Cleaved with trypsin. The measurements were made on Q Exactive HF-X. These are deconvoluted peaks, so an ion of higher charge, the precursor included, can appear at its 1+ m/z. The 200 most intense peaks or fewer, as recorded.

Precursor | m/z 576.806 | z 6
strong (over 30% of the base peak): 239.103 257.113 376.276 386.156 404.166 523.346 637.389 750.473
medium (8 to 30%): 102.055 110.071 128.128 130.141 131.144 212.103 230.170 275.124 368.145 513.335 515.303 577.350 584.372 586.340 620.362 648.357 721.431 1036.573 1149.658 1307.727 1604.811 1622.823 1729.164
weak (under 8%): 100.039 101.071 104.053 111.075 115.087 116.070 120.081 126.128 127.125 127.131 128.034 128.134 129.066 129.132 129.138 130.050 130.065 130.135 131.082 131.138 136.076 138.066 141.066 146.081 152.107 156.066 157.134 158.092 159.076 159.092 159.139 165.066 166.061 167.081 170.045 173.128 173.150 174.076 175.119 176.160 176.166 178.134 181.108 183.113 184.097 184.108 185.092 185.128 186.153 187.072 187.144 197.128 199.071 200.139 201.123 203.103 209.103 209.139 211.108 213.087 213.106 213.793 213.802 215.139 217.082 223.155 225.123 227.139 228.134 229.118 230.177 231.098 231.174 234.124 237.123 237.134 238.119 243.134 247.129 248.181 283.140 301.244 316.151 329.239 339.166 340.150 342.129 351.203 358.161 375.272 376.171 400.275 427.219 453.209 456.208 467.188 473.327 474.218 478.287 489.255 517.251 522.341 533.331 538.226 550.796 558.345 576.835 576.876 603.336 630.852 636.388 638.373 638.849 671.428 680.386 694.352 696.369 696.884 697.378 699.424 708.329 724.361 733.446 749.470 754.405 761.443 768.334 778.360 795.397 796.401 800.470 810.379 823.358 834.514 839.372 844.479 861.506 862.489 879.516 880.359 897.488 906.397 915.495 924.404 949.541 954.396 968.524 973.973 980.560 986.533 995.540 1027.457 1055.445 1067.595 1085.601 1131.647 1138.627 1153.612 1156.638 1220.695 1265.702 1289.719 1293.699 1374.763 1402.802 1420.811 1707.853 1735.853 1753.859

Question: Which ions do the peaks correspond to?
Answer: y1 (376.276) | b3 (515.303) | b4 (586.340) | b14-H2O (1604.811) | y10 (1307.727) | y2 (513.335) | reporter ion (131.144) | reporter ion (128.128) | y3 (584.372) | whole tag (230.170) | y4 (721.431) | reporter ion (130.141) | imm H (110.071) | y7 (1036.573) | b14 (1622.823) | y8 (1149.658) | y9 (1220.695) | y5 (834.514) | b5 (699.424) | reporter ion (128.134) | reporter ion (129.138) | b15-H2O (1735.853) | reporter ion (131.138) | reporter ion (126.128) | int. PNA (283.140) | reporter ion (127.125) | y11 (1420.811) | b15 (1753.859) | reporter ion (127.131) | y10-H2O (1289.719) | b6 (800.470) | b1 (329.239) | reporter ion (130.135) | imm M (104.053) | y6 (949.541) | int. HVDD (467.188) | int. LSD (316.151) | a4 (558.345) | a5 (671.428) | b2 (400.275) | b8-H2O (968.524) | b7-H2O (897.488) | y8-H2O (1131.647) | a1 (301.244) | b12-H2O (1374.763) | b9-H2O (1067.595) | b11 (1293.699) | b10-H2O (1138.627) | whole tag iso1 (231.174) | b10 (1156.638) | b13++ (754.405) | int. SDLH (453.209) | y11-H2O (1402.802) | a11 (1265.702) | imm H iso1 (111.075) | reporter ion (129.132) | b7 (915.495) | b12++ (696.884) | b9 (1085.601) | b17-H2O++ (973.973) | b8 (986.533)

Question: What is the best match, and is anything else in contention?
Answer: [TMT6plex]-VADALTN[Deamidated]AVAHVDDMPNALSALSDLHAHK[TMT6plex]
Probability correct: 95%

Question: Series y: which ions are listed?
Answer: y1, y2, y3, y4, y5, y6, y7, y8, y9, y10 and y11.